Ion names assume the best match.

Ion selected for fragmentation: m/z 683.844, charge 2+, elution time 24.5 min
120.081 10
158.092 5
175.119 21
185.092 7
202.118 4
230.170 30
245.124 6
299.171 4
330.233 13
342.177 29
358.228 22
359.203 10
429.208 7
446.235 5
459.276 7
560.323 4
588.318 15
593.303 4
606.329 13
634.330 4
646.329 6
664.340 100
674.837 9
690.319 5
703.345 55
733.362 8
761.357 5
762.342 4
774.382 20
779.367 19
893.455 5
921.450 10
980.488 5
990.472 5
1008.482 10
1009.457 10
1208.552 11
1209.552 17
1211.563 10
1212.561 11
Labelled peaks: {"imm(F)": 120.08, "y1-NH3": 158.09, "y1": 175.12, "SP internal": 185.09, "tag ion": 230.17, "y2-NH3": 245.12, "a1": 330.23, "y3-NH3": 342.18, "b1": 358.23, "y3": 359.20, "y4-NH3": 429.21, "y4": 446.24, "b2": 459.28, "a3": 560.32, "b3": 588.32, "y5": 593.30, "y6-H2O": 646.33, "y6": 664.34, "parent-H2O(2+)": 674.84, "b4": 703.35, "y7-H2O": 761.36, "y7-NH3": 762.34, "b5": 774.38, "y7": 779.37, "a6": 893.46, "b6": 921.45, "a7": 980.49, "b7-H2O": 990.47, "b7": 1008.48, "y9": 1009.46}
Leading candidate: [+229.1629]-QTEN[+0.9840]AFSPSR (secure)
PTMs: a TMT 6/10/11-plex tag on the N-terminus and deamidation on N4 | Share of listed intensity explained: 84% | Protein: Non-muscle caldesmon (Cald1, Q62736) | Measured neutral mass: 1365.673 Da

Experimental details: Organism: Rattus norvegicus. The proteins had been digested by trypsin. Recorded with HCD fragmentation (instrument: Q Exactive).